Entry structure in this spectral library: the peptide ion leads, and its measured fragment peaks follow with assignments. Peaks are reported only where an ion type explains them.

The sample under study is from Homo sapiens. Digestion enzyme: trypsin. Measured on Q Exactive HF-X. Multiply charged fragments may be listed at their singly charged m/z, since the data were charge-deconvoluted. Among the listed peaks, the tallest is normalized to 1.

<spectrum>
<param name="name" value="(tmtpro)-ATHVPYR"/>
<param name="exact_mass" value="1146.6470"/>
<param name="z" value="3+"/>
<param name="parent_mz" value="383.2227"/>
<mz>110.072 435.235 175.119 477.300 376.251 586.363 534.304 459.289 418.208 305.214 158.092 136.076 233.129 338.182 321.156 307.683 614.358 449.304 112.087 261.123 348.256</mz>
<intensity>1.00 0.46 0.45 0.37 0.18 0.17 0.11 0.10 0.09 0.08 0.08 0.07 0.07 0.06 0.05 0.05 0.04 0.04 0.04 0.03 0.03</intensity>
<ann>"imm H" "y3" "y1" "b2" "b1" "a3" "y4" "b2-H2O" "y3-NH3" "cleaved tag" "y1-NH3" "imm Y" "int PY-CO" "y2" "y2-NH3" "b3^2" "b3" "a2" "imm R-NH3" "int PY" "a1"</ann>
</spectrum>
Chance of being right: 0.99

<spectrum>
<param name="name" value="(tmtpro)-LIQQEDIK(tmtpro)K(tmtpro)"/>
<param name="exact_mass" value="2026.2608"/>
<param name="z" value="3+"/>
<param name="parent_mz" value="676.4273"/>
<mz>418.299 451.320 305.214 1031.571 531.384 2027.273 390.304 659.442 996.707 1144.654 787.499 1609.976 916.544 1240.776 883.623 1576.956</mz>
<intensity>1.00 0.55 0.53 0.49 0.47 0.41 0.40 0.28 0.27 0.16 0.15 0.15 0.14 0.13 0.11 0.10</intensity>
<ann>"b1" "y1" "cleaved tag" "b6" "b2" "precursor" "a1" "b3" "y3" "b7" "b4" "y8" "b5" "y5" "y2" "b8"</ann>
</spectrum>
Chance of being right: 0.99

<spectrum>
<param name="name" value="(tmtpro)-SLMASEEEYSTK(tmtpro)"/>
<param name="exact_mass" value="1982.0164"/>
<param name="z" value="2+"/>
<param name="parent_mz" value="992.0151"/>
<mz>1983.025 636.372 392.247 451.320 505.331 1181.569 639.401 707.409 1052.526 802.465 552.368 305.214 923.484 1344.634 794.441 1276.624 931.507 1347.661 1060.549 477.336 1431.662 1478.701 608.377 1189.592 1153.575 487.321 364.251 1316.638 1591.794</mz>
<intensity>1.00 0.66 0.60 0.57 0.56 0.54 0.52 0.45 0.39 0.38 0.35 0.32 0.29 0.25 0.23 0.23 0.22 0.19 0.19 0.14 0.14 0.13 0.11 0.11 0.10 0.10 0.10 0.09 0.07</intensity>
<ann>"precursor" "b3" "b1" "y1" "b2" "b8" "y3" "b4" "b7" "y4" "y2" "cleaved tag" "b6" "b9" "b5" "y8" "y5" "y9" "y6" "a2" "b10" "y10" "a3" "y7" "a8" "b2-H2O" "a1" "a9" "y11"</ann>
</spectrum>
Chance of being right: 0.99

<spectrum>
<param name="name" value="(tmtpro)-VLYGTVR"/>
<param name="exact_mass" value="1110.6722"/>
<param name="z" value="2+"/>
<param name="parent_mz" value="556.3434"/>
<mz>175.119 1111.682 517.368 404.283 136.076 158.093 737.454 708.405 257.161 376.288 838.501 305.214 680.433 691.376 274.188 578.294 595.321 112.087 820.490 432.257 415.231</mz>
<intensity>1.00 0.66 0.37 0.32 0.28 0.21 0.19 0.17 0.16 0.15 0.13 0.13 0.12 0.11 0.11 0.11 0.10 0.09 0.09 0.09 0.08</intensity>
<ann>"y1" "precursor" "b2" "b1" "imm Y" "y1-NH3" "b4" "y6" "y2-NH3" "a1" "b5" "cleaved tag" "b3" "y6-NH3" "y2" "y5-NH3" "y5" "imm R-NH3" "b5-H2O" "y4" "y4-NH3"</ann>
</spectrum>
Chance of being right: 0.99